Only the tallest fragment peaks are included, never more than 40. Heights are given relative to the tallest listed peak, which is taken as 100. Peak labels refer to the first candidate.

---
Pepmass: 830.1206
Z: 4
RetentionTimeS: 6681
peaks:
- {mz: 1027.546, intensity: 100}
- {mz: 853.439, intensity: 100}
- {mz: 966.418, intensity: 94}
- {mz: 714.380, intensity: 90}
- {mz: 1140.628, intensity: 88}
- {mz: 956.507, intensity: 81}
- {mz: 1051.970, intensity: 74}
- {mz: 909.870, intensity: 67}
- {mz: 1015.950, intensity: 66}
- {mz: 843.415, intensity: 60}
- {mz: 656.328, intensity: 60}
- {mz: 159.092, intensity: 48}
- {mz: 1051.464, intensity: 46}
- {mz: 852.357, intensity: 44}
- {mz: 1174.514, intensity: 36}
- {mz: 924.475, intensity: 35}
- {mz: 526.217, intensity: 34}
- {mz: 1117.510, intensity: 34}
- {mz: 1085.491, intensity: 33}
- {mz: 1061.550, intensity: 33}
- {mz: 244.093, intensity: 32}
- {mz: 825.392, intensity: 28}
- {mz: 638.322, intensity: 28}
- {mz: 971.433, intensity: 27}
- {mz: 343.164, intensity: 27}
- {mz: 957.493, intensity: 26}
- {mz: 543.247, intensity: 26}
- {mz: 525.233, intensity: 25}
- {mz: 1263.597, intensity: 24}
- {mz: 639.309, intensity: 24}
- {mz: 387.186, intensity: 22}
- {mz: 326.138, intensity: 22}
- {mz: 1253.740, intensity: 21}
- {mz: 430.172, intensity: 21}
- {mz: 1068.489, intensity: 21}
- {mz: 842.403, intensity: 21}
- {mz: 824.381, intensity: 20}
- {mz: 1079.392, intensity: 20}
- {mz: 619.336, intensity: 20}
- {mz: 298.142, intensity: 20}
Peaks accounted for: [(619.336, "y5"), (853.439, "y7 +PH"), (924.475, "y8 +A"), (1061.550, "y9 +H"), (1263.597, "y11 +SD"), (852.357, "y14(2+) +C(cys)FA"), (909.870, "y15(2+) +D"), (966.418, "y16(2+) +I"), (1015.950, "y17(2+) +V"), (1051.464, "y18(2+) +A"), (244.093, "b2 +QD"), (343.164, "b3 +V"), (543.247, "b5 +EA"), (656.328, "b6 +L"), (842.403, "b7 +W"), (971.433, "b8 +E"), (1085.491, "b9 +N"), (387.186, "y3-H2O"), (326.138, "b3-NH3"), (525.233, "b5-H2O"), (526.217, "b5-NH3"), (638.322, "b6-H2O"), (639.309, "b6-NH3"), (824.381, "b7-H2O"), (825.392, "b7-NH3"), (430.172, "int. WEN"), (159.092, "Imm-W"), (1051.970, "y18(2+) 13C")]
Peptide call: QDVEALWENMAVIDC(cys)FASDHAPHTLEEK (probable)
Modifications: cysteinylation on C15
Elemental formula: C142H213N37O49S3
Calculated mass: 3316.4475 Da
Precursor mass error: +1.7 ppm
Matched intensity: 65%
Bonds covered: 17 of 27
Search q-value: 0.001
From protein: Multifunctional protein CAD (CAD, P27708)
Residues: 1668-1695
Protein's organism: Homo sapiens
Neutral mass: 3316.453 Da
Order taken from the database: Q1-D2, E4-A5, C15-A17, S18-D19, P22-H23, T24-K28

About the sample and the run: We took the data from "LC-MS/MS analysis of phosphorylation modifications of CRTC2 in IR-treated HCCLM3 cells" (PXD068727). Taxonomy: Homo sapiens. CRTC2 pull-down with Dynabeads from irradiated cells; reduction, alkylation, overnight trypsin digestion; EASY-nLC 1200 C18 nano-LC, 130 min gradient; Orbitrap Eclipse, data-dependent acquisition, MS1 60,000 and MS2 15,000 resolution. Recorded for this sample: strain: HCCLM3; material: cells; treatment: ionizing irradiation; extract: CRTC2 pull-down, tryptic digest. enzyme=trypsin. Fragmentation by HCD; spectra measured on Orbitrap Eclipse.